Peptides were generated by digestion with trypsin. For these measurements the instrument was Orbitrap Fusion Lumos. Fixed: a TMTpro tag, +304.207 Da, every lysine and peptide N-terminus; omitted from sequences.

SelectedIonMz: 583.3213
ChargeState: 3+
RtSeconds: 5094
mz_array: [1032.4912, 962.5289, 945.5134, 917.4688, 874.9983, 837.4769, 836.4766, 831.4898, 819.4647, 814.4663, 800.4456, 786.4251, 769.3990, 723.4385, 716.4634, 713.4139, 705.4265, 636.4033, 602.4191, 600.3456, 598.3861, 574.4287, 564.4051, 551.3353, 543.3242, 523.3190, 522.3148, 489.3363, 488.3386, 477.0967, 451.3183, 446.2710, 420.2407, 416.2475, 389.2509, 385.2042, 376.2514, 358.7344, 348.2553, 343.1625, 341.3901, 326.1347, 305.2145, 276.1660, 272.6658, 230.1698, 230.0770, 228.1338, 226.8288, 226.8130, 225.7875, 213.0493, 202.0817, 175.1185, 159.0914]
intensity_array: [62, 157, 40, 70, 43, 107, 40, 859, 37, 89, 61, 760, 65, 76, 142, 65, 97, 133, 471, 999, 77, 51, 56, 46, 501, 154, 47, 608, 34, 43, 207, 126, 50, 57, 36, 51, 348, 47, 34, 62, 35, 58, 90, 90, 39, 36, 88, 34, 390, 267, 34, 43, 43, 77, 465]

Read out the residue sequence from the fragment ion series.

Precursor record: m/z 583.3213 | charge 3+ | neutral mass 1746.942 Da.

y ions, from the C-terminus, starting at water plus a proton (19.018):
y1 175.1185: +156.1007 = R
y2 276.1660: +101.0475 = T
y3 389.2509: +113.0849 = L/I
y4 446.2710: +57.0201 = G
y5 543.3242: +97.0532 = P
y6 600.3456: +57.0214 = G
y7 786.4251: +186.0795 = W
y8 917.4688: +131.0437 = M
y9 1032.4912: +115.0224 = D
Taking the last y ion from MH+ leaves 715.46 = an unassigned stretch

We read the b series from the N-terminus, starting from a proton (1.007):
b1 376.2514: +375.2441 = A with the terminal +304.21
b2 489.3363: +113.0849 = L/I
b3 602.4191: +113.0828 = L/I
b4 716.4634: +114.0443 = N
b5 831.4898: +115.0264 = D
b6 962.5289: +131.0391 = M

Peptide matched to the spectrum: ALLNDMWGPGLTR, computed mass 1746.941 Da. The masses do not tell L from I, so that choice is not read from the ladders.

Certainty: 0.99
Ions assigned:
  600.3456 y6
  831.4898 b5
  786.4251 y7
  489.3363 b2
  543.3242 y5
  602.4191 b3
  159.0914 imm(W)
  376.2514 b1
  962.5289 b6
  716.4634 b4
  446.2710 y4
  305.2145 cleaved tag
  276.1660 y2
  814.4663 b5-NH3
  230.0770 int(ND)
  175.1185 y1
  917.4688 y8
  769.3990 y7-NH3
  343.1625 int(LND)
  1032.4912 y9
  574.4287 a3
  385.2042 y7-NH3++
  202.0817 int(ND-CO)
  389.2509 y3
  228.1338 int(LN)
  348.2553 a1